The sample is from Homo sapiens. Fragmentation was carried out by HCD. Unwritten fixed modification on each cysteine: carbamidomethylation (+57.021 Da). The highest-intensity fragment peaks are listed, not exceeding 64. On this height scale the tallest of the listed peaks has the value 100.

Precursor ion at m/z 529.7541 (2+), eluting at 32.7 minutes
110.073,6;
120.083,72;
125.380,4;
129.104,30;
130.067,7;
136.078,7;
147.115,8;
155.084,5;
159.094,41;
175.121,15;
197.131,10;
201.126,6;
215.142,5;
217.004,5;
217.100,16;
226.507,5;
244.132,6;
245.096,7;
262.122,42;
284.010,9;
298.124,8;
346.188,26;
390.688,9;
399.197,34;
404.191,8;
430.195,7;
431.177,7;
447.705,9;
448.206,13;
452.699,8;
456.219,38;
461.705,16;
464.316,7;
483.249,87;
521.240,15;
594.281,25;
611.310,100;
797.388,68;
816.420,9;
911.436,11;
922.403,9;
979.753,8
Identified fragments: Imm-H 110.073, Imm-F 120.083, Imm-W 159.094, y1 175.121, b2-17 245.096, b2 262.122, y3 346.188, y6-17^2 390.688, y6^2 399.197, b3-18 430.195, b3-17 431.177, y7-17^2 447.705, b3 448.206, y7^2 456.219, y4 483.249, parent-17^2 521.240, y5-17 594.281, y5 611.310, y6 797.388, y7 911.436
Plausible peptides:
1) FNWQHNGR, near certain, 99%
Mods: none; Calculated mass: 1057.4842 Da; Error: +8.9 ppm; Matched intensity: 76%; Bonds covered: 6 of 7; Protein match: Fibroblast growth factor 10 (FGF10, O15520); Organism: Homo sapiens; Precursor neutral mass: 1057.494 Da